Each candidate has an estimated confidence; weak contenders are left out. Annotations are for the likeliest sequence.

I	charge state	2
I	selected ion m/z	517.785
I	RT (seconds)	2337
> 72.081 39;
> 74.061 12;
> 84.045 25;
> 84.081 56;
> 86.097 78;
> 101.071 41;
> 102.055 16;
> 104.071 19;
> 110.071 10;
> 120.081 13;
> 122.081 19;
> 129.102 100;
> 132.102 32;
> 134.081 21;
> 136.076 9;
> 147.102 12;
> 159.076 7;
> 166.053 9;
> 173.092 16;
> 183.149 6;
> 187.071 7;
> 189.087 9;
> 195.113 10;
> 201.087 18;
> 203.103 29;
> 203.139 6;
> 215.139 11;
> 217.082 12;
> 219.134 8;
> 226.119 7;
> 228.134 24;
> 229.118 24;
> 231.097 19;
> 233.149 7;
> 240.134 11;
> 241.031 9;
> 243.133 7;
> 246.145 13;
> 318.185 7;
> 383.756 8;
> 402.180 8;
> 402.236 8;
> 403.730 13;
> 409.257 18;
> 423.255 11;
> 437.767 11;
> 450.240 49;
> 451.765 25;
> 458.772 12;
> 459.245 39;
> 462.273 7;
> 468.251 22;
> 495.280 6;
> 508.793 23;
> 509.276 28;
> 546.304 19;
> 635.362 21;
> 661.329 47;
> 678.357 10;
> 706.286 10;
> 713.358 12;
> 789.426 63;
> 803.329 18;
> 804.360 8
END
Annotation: 86.097: L/I immonium; 789.426: b6; 84.081: K-NH3 immonium; 450.240: b7-H2O^2+; 661.329: b5; 101.071: Q immonium; 72.081: V immonium; 459.245: b7^2+; 509.276: precursor-NH3^2+; 84.045: E-H2O immonium; 229.118: y2-NH3; 228.134: y2-H2O; 546.304: b4; 102.055: E immonium; 246.145: y2; 120.081: F immonium
Candidate: REFIDKQV
P(correct): 60%
Not ruled out: REFLDKQV (30%)
I/L variants: identical fragment masses.
Neutral mass: 1033.555 Da

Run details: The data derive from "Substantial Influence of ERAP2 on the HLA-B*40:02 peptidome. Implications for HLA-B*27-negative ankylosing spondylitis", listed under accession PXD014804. Derived from Homo sapiens. The sample: strain: HMy2.C1R transfected with HLA-B*40:02; material: B lymphoblastoid cells; extract: HLA class I-bound peptides (W6/32 immunoaffinity, acid elution). These peptides were analyzed without prior protease digestion. Spectra were acquired by HCD fragmentation; the instrument was Q Exactive.